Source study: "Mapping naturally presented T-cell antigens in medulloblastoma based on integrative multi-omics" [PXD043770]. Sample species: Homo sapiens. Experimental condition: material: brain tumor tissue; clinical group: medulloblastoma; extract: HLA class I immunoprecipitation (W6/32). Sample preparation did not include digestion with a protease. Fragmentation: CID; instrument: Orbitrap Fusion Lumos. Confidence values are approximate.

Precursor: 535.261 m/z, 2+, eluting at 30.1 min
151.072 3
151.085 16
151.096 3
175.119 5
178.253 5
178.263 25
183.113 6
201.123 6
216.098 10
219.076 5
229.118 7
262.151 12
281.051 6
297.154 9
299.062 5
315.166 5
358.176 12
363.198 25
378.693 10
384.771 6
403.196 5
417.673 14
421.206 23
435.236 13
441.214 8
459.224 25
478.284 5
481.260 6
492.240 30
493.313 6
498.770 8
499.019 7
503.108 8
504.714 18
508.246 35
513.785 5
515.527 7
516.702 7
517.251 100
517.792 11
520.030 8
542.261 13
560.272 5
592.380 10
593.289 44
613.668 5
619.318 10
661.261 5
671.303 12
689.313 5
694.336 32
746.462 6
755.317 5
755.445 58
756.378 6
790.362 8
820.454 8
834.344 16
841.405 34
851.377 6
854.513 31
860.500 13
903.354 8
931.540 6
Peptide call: EVFTTETSR [99%]
Chemical formula: C45H72N12O18
Monoisotopic mass: 1068.5088 Da
Source protein: Platelet glycoprotein VI (GP6, Q9HCN6)
Organism: Homo sapiens
Peak assignments:
151.072 3 unassigned
151.085 16 unassigned
151.096 3 unassigned
175.119 5 y1
178.253 5 unassigned
178.263 25 unassigned
183.113 6 unassigned
201.123 6 a2
216.098 10 unassigned
219.076 5 unassigned
229.118 7 b2
262.151 12 y2
281.051 6 unassigned
297.154 9 unassigned
299.062 5 unassigned
315.166 5 unassigned
358.176 12 b3-H2O
363.198 25 y3
378.693 10 unassigned
384.771 6 unassigned
403.196 5 unassigned
417.673 14 unassigned
421.206 23 y7++
435.236 13 unassigned
441.214 8 unassigned
459.224 25 b4-H2O
478.284 5 unassigned
481.260 6 unassigned
492.240 30 y4
493.313 6 unassigned
498.770 8 unassigned
499.019 7 unassigned
503.108 8 unassigned
504.714 18 unassigned
508.246 35 unassigned
513.785 5 unassigned
515.527 7 unassigned
516.702 7 unassigned
517.251 100 unassigned
517.792 11 unassigned
520.030 8 unassigned
542.261 13 unassigned
560.272 5 b5-H2O
592.380 10 unassigned
593.289 44 y5
613.668 5 unassigned
619.318 10 unassigned
661.261 5 unassigned
671.303 12 unassigned
689.313 5 b6-H2O
694.336 32 y6
746.462 6 unassigned
755.317 5 unassigned
755.445 58 unassigned
756.378 6 unassigned
790.362 8 b7-H2O
820.454 8 unassigned
834.344 16 unassigned
841.405 34 y7
851.377 6 unassigned
854.513 31 unassigned
860.500 13 unassigned
903.354 8 unassigned
931.540 6 unassigned